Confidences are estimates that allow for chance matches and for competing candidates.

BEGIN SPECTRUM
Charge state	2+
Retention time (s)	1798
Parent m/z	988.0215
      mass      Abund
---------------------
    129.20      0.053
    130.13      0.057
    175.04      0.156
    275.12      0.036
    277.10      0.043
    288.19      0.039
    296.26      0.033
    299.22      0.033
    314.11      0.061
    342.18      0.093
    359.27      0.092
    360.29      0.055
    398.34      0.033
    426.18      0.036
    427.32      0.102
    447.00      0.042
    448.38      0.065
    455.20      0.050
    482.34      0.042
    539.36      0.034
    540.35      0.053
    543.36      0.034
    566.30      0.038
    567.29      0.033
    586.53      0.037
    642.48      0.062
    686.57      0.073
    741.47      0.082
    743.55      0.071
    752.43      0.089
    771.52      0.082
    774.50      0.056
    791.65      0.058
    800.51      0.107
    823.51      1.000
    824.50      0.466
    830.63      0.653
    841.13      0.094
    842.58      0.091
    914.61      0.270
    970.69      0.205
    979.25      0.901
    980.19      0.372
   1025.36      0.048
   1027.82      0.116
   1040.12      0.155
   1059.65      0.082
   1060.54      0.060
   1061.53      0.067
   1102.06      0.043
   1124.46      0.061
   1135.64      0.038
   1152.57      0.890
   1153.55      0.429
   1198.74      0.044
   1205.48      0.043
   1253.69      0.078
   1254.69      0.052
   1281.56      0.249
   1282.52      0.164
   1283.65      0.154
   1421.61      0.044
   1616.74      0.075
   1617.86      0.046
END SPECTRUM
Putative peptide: ISDLHRESVDHLTIPSR
Probability correct: 99%
Molecular formula: C84H139N27O28 | Mass error: +0.1 ppm | Bonds covered: 8 of 16 | Taxon: Homo sapiens | Observed mass: 1974.028 Da | Order not shown by the fragments: I1-D3, L4-H5, E7-D10, L12-T13, P15-S16
Identified fragments:
175.04	y1
359.27	y3
686.57	y6
823.51	y7
1253.69	y11
830.63	y14^2+
566.30	b5
1152.57	b10
752.43	b13^2+
1616.74	b14
342.18	y3-17
455.20	y4-17
1135.64	b10-17
288.19	a3
979.25	parent-18^2+
824.50	y7 M+1
1153.55	b10 M+1
1254.69	y11 M+1
1617.86	b14 M+1

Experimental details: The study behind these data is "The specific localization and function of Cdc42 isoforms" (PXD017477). The sample was sourced from Homo sapiens. Peptides were generated by digestion with trypsin. Fragmentation by HCD; spectra measured on Orbitrap Fusion. Fragment masses are of low resolution, good to about 0.5 m/z.